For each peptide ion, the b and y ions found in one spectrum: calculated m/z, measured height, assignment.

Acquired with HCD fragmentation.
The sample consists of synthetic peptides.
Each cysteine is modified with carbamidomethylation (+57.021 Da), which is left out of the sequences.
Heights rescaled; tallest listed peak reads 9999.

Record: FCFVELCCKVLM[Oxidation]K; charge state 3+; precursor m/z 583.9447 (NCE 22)
147.113 | 100 [y1]
294.148 | 100 [y2]
308.106 | 4199 [b2]
455.175 | 500 [b3]
477.732 | 200 [y7²⁺]
534.274 | 700 [y8²⁺]
554.243 | 200 [b4]
598.795 | 1300 [y9²⁺]
648.330 | 2300 [y10²⁺]
721.864 | 9999 [y11²⁺]
801.879 | 1600 [y12²⁺]

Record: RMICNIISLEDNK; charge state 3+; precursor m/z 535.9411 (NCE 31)
147.113 | 1400 [y1]
201.120 | 1300 [b3²⁺]
261.156 | 1899 [y2]
281.135 | 900 [b4²⁺]
288.149 | 300 [b2]
309.658 | 200 [y5²⁺]
338.157 | 600 [b5²⁺]
376.183 | 1000 [y3]
394.699 | 1100 [b6²⁺]
401.233 | 2700 [b3]
409.716 | 200 [y7²⁺]
451.241 | 400 [b7²⁺]
494.757 | 200 [b8²⁺]
505.225 | 1500 [y4]
561.264 | 1899 [b4]
618.309 | 1700 [y5]
675.307 | 9999 [b5]
705.341 | 9799 [y6]
788.391 | 5800 [b6]
818.425 | 5698 [y7]
901.475 | 2700 [b7]
931.509 | 200 [y8]
988.507 | 200 [b8]

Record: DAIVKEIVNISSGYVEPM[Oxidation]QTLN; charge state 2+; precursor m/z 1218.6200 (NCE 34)
133.061 | 700 [y1]
187.071 | 300 [b2]
246.145 | 600 [y2]
300.155 | 3200 [b3]
347.193 | 300 [y3]
399.224 | 1999 [b4]
527.319 | 500 [b5]
622.286 | 500 [y5]
656.361 | 3798 [b6]
719.339 | 9999 [y6]
769.445 | 2300 [b7]
848.382 | 900 [y7]
868.514 | 1400 [b8]
947.450 | 200 [y8]
982.557 | 700 [b9]
1095.641 | 1200 [b10]
1182.673 | 300 [b11]
1269.705 | 100 [b12]
1326.726 | 200 [b13]
1489.790 | 100 [b14]

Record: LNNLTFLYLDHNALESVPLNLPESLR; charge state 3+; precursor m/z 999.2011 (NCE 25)
228.134 | 500 [b2]
342.177 | 500 [b3]
375.235 | 100 [y3]
455.261 | 300 [b4]
519.801 | 2600 [y9²⁺]
556.309 | 200 [b5]
569.335 | 200 [y10²⁺]
601.330 | 1200 [y5]
714.414 | 300 [y6]
765.391 | 500 [b13²⁺]
821.933 | 300 [b14²⁺]
828.457 | 600 [y7]
886.454 | 300 [b15²⁺]
929.970 | 400 [b16²⁺]
941.541 | 300 [y8]
979.525 | 200 [b8]
1038.594 | 9999 [y9]
1090.571 | 300 [y19²⁺]
1137.663 | 300 [y10]
1220.647 | 300 [y21²⁺]
1224.695 | 400 [y11]
1271.171 | 400 [y22²⁺]
1353.737 | 300 [y12]
1529.775 | 100 [b13]
1958.002 | 100 [b17]

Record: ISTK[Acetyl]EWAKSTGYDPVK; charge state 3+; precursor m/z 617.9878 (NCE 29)
147.113 | 1600 [y1]
201.123 | 1800 [b2]
246.181 | 300 [y2]
343.234 | 5497 [y3]
458.261 | 500 [y4]
497.764 | 400 [y9²⁺]
533.282 | 200 [y10²⁺]
621.324 | 200 [y5]
626.322 | 600 [y11²⁺]
678.346 | 1000 [y6]
690.843 | 1200 [y12²⁺]
775.896 | 1800 [y13²⁺]
779.393 | 1100 [y7]
826.420 | 4699 [y14²⁺]
858.436 | 100 [b7]
866.425 | 2199 [y8]
869.936 | 9999 [y15²⁺]
994.520 | 900 [y9]
1065.557 | 700 [y10]
1251.637 | 600 [y11]
1380.679 | 400 [y12]

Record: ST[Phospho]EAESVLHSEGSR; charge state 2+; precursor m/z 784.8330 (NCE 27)
175.119 | 100 [y1]
262.151 | 100 [y2]
319.172 | 500 [y3]
398.096 | 100 [b3]
448.215 | 400 [y4]
469.133 | 200 [b4]
486.249 | 200 [y9²⁺]
535.247 | 1500 [y5]
550.770 | 400 [y10²⁺]
586.289 | 800 [y11²⁺]
598.176 | 100 [b5]
650.810 | 1100 [y12²⁺]
672.306 | 2300 [y6]
785.390 | 9999 [y7]
884.458 | 500 [y8]
971.490 | 1700 [y9]
1034.419 | 200 [b9]
1100.533 | 800 [y10]
1171.570 | 500 [y11]
1300.613 | 100 [y12]

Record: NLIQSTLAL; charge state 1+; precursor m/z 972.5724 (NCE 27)
203.139 | 200 [y2]
228.134 | 6801 [b2]
316.223 | 200 [y3]
341.218 | 9999 [b3]
417.271 | 300 [y4]
469.277 | 4499 [b4]
504.303 | 300 [y5]
556.309 | 2300 [b5]
632.361 | 1800 [y6]
657.357 | 2300 [b6]
745.445 | 500 [y7]
770.441 | 2700 [b7]
841.478 | 2500 [b8]

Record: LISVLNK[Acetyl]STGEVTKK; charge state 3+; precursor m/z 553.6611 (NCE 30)
147.113 | 400 [y1]
227.175 | 1899 [b2]
275.208 | 300 [y2]
314.207 | 300 [b3]
376.255 | 600 [y3]
475.324 | 400 [y4]
510.290 | 400 [y9²⁺]
567.312 | 1700 [y10²⁺]
604.366 | 100 [y5]
623.854 | 3701 [y11²⁺]
661.388 | 700 [y6]
673.388 | 900 [y12²⁺]
716.904 | 9999 [y13²⁺]
762.436 | 900 [y7]
773.446 | 1000 [y14²⁺]
849.468 | 1999 [y8]
1019.573 | 700 [y9]
1133.616 | 900 [y10]
1246.700 | 500 [y11]

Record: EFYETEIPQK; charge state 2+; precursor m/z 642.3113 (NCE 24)
147.113 | 600 [y1]
275.171 | 300 [y2]
277.118 | 2700 [b2]
372.224 | 9999 [y3]
440.182 | 600 [b3]
485.308 | 1800 [y4]
504.256 | 1700 [y8²⁺]
569.224 | 400 [b4]
577.790 | 200 [y9²⁺]
614.351 | 1899 [y5]
670.272 | 200 [b5]
715.398 | 5497 [y6]
799.314 | 500 [b6]
844.441 | 4099 [y7]
912.399 | 500 [b7]
1007.504 | 4499 [y8]

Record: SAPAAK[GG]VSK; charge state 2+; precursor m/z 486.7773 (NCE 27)
147.113 | 100 [y1]
159.076 | 500 [b2]
234.145 | 100 [y2]
407.743 | 9999 [y7²⁺]
443.261 | 100 [y8²⁺]
575.351 | 100 [y4]
646.388 | 500 [y5]
717.425 | 500 [y6]
814.478 | 1400 [y7]